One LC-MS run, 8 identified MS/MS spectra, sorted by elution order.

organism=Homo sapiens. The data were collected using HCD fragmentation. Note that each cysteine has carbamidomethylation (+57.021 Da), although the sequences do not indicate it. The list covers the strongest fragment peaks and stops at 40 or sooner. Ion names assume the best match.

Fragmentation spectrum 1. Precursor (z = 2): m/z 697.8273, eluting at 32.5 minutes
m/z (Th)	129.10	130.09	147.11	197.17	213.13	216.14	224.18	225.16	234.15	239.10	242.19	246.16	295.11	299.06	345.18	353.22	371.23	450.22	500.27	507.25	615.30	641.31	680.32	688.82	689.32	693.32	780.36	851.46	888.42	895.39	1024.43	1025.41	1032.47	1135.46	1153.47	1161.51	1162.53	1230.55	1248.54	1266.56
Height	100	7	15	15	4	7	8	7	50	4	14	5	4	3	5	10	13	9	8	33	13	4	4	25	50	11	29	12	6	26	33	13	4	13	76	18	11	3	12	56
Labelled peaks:
| m/z | ion |
|---|---|
| 147.11 | y1 |
| 234.15 | y2 |
| 450.22 | y4 |
| 507.25 | y5 |
| 693.32 | y6 |
| 780.36 | y7 |
| 895.39 | y8 |
| 1024.43 | y9 |
| 1153.47 | y10 |
| 1266.56 | y11 |
| 242.19 | b2 |
| 371.23 | b3 |
| 500.27 | b4 |
| 615.30 | b5 |
| 888.42 | b7 |
| 1032.47 | b9 |
| 1161.51 | b10 |
| 1248.54 | b11 |
| 129.10 | y1-H2O |
| 130.09 | y1-NH3 |
| 216.14 | y2-H2O |
| 345.18 | y3-H2O |
| 1135.46 | y10-H2O |
| 224.18 | b2-H2O |
| 225.16 | b2-NH3 |
| 353.22 | b3-H2O |
| 1230.55 | b11-H2O |
| 688.82 | p-H2O 2+ |
| 689.32 | p-NH3 2+ |
Top hit: KLEEDSWGSESK, 99%
Mods: none
Precursor mass error: +2.8 ppm
Bond coverage: 11 of 11
From protein: Zinc finger and SCAN domain-containing protein 20 (ZSCAN20, P17040)

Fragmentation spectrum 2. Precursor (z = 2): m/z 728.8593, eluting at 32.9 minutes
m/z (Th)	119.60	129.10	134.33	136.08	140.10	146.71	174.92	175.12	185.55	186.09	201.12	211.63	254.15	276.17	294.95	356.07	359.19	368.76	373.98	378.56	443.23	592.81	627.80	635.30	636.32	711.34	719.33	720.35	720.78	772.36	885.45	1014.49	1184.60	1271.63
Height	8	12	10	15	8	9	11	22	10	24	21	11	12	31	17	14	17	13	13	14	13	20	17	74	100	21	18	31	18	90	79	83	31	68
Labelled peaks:
| m/z | ion |
|---|---|
| 175.12 | y1 |
| 276.17 | y2 |
| 635.30 | y5 |
| 772.36 | y6 |
| 885.45 | y7 |
| 1014.49 | y8 |
| 1184.60 | y10 |
| 592.81 | y10 2+ |
| 1271.63 | y11 |
| 636.32 | y11 2+ |
| 186.09 | b2 |
| 443.23 | b5 |
| 627.80 | y11-NH3 2+ |
| 720.35 | p-NH3 2+ |
Top hit: GQSGLELHTEETR, 99%
Mods: none
Precursor mass error: +5.9 ppm
Bond coverage: 8 of 12
From protein: Zinc finger and SCAN domain-containing protein 20 (ZSCAN20, P17040)

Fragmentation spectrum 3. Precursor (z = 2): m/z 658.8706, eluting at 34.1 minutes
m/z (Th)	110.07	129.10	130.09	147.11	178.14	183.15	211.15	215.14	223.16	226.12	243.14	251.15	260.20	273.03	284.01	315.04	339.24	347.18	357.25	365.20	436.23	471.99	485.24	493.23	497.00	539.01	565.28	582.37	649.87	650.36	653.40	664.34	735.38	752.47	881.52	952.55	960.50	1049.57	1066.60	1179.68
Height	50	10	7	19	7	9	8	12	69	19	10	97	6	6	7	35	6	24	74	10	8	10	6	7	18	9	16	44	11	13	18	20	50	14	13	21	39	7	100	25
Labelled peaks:
| m/z | ion |
|---|---|
| 147.11 | y1 |
| 260.20 | y2 |
| 357.25 | y3 |
| 582.37 | y5 |
| 653.40 | y6 |
| 752.47 | y7 |
| 881.52 | y8 |
| 952.55 | y9 |
| 1066.60 | y10 |
| 1179.68 | y11 |
| 251.15 | b2 |
| 365.20 | b3 |
| 436.23 | b4 |
| 565.28 | b5 |
| 664.34 | b6 |
| 735.38 | b7 |
| 960.50 | b9 |
| 129.10 | y1-H2O |
| 130.09 | y1-NH3 |
| 339.24 | y3-H2O |
| 1049.57 | y10-NH3 |
| 347.18 | b3-H2O |
| 223.16 | a2 |
| 649.87 | p-H2O 2+ |
| 650.36 | p-NH3 2+ |
| 183.15 | int PL-CO |
| 211.15 | int PL |
| 226.12 | int PQ |
| 110.07 | immonium H |
Top hit: HLNAEVAPQPLK, 99%
Mods: none
Precursor mass error: +1.4 ppm
Bond coverage: 10 of 11
From protein: Zinc finger and SCAN domain-containing protein 20 (ZSCAN20, P17040)

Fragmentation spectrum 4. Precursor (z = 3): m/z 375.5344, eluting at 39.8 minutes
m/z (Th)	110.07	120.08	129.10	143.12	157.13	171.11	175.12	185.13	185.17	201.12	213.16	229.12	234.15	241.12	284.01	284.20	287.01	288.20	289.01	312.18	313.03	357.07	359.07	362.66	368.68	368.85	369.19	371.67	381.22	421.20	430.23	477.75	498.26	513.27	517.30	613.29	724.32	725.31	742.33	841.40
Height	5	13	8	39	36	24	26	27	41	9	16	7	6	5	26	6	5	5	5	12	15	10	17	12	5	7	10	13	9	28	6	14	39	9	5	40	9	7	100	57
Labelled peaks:
| m/z | ion |
|---|---|
| 175.12 | y1 |
| 312.18 | y2 |
| 498.26 | y3 |
| 613.29 | y4 |
| 742.33 | y5 |
| 371.67 | y5 2+ |
| 841.40 | y6 |
| 421.20 | y6 2+ |
| 477.75 | y7 2+ |
| 513.27 | y8 2+ |
| 171.11 | b2 |
| 284.20 | b3 |
| 241.12 | y3-NH3 2+ |
| 724.32 | y5-H2O |
| 362.66 | y5-H2O 2+ |
| 143.12 | a2 |
| 157.13 | int AL-CO |
| 185.13 | int AL |
| 185.17 | int LV-CO |
| 201.12 | int VE-CO |
| 213.16 | int LV |
| 229.12 | int VE |
| 110.07 | immonium H |
Top hit: VALVEDWHR, 99%
Mods: none
Precursor mass error: +3.5 ppm
Bond coverage: 8 of 8
From protein: Zinc finger and SCAN domain-containing protein 20 (ZSCAN20, P17040)

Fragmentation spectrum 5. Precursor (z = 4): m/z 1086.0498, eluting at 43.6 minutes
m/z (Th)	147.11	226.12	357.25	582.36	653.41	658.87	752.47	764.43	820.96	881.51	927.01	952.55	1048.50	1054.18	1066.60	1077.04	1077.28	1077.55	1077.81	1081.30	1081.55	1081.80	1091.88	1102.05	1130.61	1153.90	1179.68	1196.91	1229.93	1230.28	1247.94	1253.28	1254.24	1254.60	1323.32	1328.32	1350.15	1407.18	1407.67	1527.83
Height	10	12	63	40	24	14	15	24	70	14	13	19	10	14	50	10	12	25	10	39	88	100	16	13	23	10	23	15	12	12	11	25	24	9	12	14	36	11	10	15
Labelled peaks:
| m/z | ion |
|---|---|
| 147.11 | y1 |
| 357.25 | y3 |
| 582.36 | y5 |
| 653.41 | y6 |
| 752.47 | y7 |
| 881.51 | y8 |
| 952.55 | y9 |
| 1066.60 | y10 |
| 1179.68 | y11 |
| 658.87 | y12 2+ |
| 1527.83 | y14 |
| 764.43 | y14 2+ |
| 820.96 | y15 2+ |
| 927.01 | y17 2+ |
| 1230.28 | b33 3+ |
| 1081.55 | p-H2O 4+ |
| 1081.80 | p-NH3 4+ |
| 226.12 | int QP |
Top hit: [-17.0265]-QLQPVDPWPEGQSQKKGVKNTCPDLPNHLNAEVAPQPLK, 90%
Mods: cyclisation to pyroglutamate on the N-terminus
Precursor mass error: -7.2 ppm
Bond coverage: 13 of 38
From protein: Zinc finger and SCAN domain-containing protein 20 (ZSCAN20, P17040)

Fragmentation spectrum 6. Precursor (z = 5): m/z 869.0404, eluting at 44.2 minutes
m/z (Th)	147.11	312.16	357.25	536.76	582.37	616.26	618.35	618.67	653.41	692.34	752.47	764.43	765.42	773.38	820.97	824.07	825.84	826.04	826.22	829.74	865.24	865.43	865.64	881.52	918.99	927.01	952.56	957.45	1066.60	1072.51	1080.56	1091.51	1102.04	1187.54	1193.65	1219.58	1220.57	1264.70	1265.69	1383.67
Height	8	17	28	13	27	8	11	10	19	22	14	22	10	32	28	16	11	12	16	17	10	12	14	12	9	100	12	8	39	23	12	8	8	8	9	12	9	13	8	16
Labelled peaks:
| m/z | ion |
|---|---|
| 147.11 | y1 |
| 357.25 | y3 |
| 582.37 | y5 |
| 653.41 | y6 |
| 752.47 | y7 |
| 881.52 | y8 |
| 952.56 | y9 |
| 1066.60 | y10 |
| 764.43 | y14 2+ |
| 820.97 | y15 2+ |
| 927.01 | y17 2+ |
| 865.64 | p-NH3 5+ |
| 312.16 | int PVD |
Top hit: [-17.0265]-QLQPVDPWPEGQSQKKGVKNTCPDLPNHLNAEVAPQPLK, 90%
Mods: cyclisation to pyroglutamate on the N-terminus
Precursor mass error: -8.2 ppm
Bond coverage: 11 of 38
From protein: Zinc finger and SCAN domain-containing protein 20 (ZSCAN20, P17040)

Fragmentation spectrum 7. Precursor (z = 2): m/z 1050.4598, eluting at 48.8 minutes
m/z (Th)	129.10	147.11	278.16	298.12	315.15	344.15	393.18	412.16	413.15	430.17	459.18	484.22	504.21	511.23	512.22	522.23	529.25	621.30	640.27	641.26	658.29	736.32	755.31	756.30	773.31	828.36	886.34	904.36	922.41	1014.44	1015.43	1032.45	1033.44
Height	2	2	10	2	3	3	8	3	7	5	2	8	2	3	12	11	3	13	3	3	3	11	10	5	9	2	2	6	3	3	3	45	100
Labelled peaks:
| m/z | ion |
|---|---|
| 147.11 | y1 |
| 278.16 | y2 |
| 393.18 | y3 |
| 522.23 | y4 |
| 621.30 | y5 |
| 736.32 | y6 |
| 922.41 | y7 |
| 129.10 | y1-H2O |
| 504.21 | y4-H2O |
| 1032.45 | b8-H2O |
| 1033.44 | b8-NH3 |
| 315.15 | int QW |
| 344.15 | int DVE |
| 430.17 | int QWD |
| 459.18 | int DVED |
| 529.25 | int QWDV |
Top hit: SRAWEEQYQWDVEDMK, 90%
Mods: none
Precursor mass error: -0.2 ppm
Bond coverage: 7 of 15
From protein: Zinc finger and SCAN domain-containing protein 20 (ZSCAN20, P17040)

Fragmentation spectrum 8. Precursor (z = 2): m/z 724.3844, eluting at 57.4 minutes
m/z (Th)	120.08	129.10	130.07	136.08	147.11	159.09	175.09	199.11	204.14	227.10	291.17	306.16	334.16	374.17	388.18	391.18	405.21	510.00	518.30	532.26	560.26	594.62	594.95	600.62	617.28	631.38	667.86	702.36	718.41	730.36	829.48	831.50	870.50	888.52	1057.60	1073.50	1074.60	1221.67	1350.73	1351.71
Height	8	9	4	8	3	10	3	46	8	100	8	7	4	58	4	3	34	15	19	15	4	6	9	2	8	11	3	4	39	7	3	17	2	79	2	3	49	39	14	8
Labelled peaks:
| m/z | ion |
|---|---|
| 147.11 | y1 |
| 204.14 | y2 |
| 291.17 | y3 |
| 405.21 | y4 |
| 518.30 | y5 |
| 631.38 | y6 |
| 718.41 | y7 |
| 831.50 | y8 |
| 888.52 | y9 |
| 1074.60 | y10 |
| 1221.67 | y11 |
| 1350.73 | y12 |
| 227.10 | b2 |
| 374.17 | b3 |
| 560.26 | b4 |
| 617.28 | b5 |
| 730.36 | b6 |
| 129.10 | y1-H2O |
| 388.18 | y4-NH3 |
| 199.11 | a2 |
| 532.26 | a4 |
| 702.36 | a6 |
| 306.16 | int FW-CO |
| 334.16 | int FW |
| 391.18 | int FWG |
| 120.08 | immonium F |
| 159.09 | immonium W |
Top hit: PEFWGLSLINSGK, 99%
Mods: none
Precursor mass error: +2.4 ppm
Bond coverage: 12 of 12
From protein: Zinc finger and SCAN domain-containing protein 20 (ZSCAN20, P17040)